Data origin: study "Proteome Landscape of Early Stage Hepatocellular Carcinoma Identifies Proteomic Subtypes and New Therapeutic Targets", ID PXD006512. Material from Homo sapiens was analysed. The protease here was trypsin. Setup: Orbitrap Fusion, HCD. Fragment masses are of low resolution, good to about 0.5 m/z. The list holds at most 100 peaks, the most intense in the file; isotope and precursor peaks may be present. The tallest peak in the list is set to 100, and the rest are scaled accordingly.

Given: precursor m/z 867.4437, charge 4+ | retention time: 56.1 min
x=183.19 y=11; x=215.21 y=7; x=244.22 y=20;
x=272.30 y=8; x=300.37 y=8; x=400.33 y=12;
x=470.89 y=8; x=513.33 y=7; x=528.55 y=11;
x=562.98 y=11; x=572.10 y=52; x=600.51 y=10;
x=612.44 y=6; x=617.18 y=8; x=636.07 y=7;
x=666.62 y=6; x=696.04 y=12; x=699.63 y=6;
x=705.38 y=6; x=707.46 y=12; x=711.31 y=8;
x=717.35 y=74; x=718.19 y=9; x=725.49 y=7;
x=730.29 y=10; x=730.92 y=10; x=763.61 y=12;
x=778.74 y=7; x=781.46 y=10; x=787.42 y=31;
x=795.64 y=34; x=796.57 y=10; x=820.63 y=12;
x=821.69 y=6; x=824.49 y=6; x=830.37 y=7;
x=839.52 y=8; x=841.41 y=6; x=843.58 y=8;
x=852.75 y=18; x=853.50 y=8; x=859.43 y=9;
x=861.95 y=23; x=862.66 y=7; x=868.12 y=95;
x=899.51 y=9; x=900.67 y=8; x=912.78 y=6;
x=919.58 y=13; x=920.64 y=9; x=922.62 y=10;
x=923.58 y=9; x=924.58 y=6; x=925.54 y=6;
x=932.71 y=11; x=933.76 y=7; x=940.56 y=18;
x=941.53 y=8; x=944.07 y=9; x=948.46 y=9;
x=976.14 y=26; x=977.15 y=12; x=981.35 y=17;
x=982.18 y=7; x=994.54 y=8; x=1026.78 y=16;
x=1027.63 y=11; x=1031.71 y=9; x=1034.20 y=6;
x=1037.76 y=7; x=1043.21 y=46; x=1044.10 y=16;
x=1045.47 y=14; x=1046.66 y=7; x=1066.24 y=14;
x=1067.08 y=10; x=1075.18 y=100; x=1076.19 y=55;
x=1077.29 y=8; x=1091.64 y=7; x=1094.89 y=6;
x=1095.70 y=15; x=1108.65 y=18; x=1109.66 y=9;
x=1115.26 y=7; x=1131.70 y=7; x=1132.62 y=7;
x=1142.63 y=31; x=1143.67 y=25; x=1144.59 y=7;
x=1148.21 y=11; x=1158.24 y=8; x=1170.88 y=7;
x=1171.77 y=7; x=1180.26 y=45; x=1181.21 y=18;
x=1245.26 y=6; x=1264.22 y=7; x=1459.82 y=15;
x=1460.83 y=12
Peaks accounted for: 272.30 y2 +PR, 400.33 y3 +K, 600.51 y5 +TV, 699.63 y6 +V, 862.66 y7 +Y, 919.58 y8 +G, 795.64 y14^2+, 932.71 y16^2+ +C[Carbamidomethyl]N, 976.14 y17^2+ +S, 1026.78 y18^2+ +T, 1075.18 y19^2+ +P, 717.35 y19^3+, 1131.70 y20^2+ +L, 1180.26 y21^2+ +P, 787.42 y21^3+, 1264.22 y23^2+ +PA, 612.44 b6, 725.49 b7 +L, 839.52 b8 +N, 940.56 b9 +T, 1037.76 b10 +P, 1108.65 b11 +A, 1031.71 b20^2+, 183.19 b2-H2O, 707.46 b7-H2O, 922.62 b9-H2O, 1091.64 b11-NH3, 1066.24 y19-H2O^2+ or b30^3+, 920.64 y8 13C, 941.53 b9 13C, 1109.66 b11 13C
What it could be:
- VTGIQLLNTPAPLPTSC[Carbamidomethyl]NPSDM[Oxidation]SHGYVTVKPR [confident, 99%]
Mods: carbamidomethylation on C17 and oxidation on M22
Theoretical neutral mass: 3465.7385 Da
Explained intensity: 38%
Bonds covered: 19 of 31
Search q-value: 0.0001
Organism: Homo sapiens
Precursor neutral mass: 3465.746 Da